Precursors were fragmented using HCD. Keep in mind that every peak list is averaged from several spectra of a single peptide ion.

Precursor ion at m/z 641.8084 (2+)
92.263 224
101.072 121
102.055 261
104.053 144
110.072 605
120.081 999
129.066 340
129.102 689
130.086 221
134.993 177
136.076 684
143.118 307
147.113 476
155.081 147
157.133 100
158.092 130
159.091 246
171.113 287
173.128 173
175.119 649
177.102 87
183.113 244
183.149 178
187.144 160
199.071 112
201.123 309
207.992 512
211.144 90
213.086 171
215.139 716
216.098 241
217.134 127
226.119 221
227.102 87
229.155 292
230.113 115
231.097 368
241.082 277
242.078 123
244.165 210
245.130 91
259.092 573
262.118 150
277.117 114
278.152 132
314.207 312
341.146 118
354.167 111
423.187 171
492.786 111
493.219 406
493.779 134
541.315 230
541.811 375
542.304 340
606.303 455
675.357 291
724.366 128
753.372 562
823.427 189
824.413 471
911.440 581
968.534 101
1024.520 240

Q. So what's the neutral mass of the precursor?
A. 1281.602 Da, found by subtracting 1.00728 from the m/z and multiplying the difference by 2.

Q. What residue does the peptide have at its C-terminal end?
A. The residue is arginine (R).

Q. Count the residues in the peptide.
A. Peptide length = 11 residues.

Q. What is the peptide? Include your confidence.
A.
* EELSAFLSQCR | firm

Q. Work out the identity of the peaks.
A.
101.07 → imm. Q
102.06 → a1
120.08 → imm. F
158.09 → y1-NH3
175.12 → y1
231.10 → a2
241.08 → b2-H2O
259.09 → b2
354.17 → b3-H2O
493.22 → y4
606.30 → y5
753.37 → y6
824.41 → y7
911.44 → y8
1024.52 → y9

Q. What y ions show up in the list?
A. y1, y4, y5, y6, y7, y8 and y9.

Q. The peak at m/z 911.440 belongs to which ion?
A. The peak at m/z 911.440 belongs to y8, i.e. the last 8 residues (SAFLSQCR), charge 1+.

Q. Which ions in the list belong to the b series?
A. b2.

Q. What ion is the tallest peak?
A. The ion observed at m/z 120.081 is imm. F. It represents the immonium ion of phenylalanine.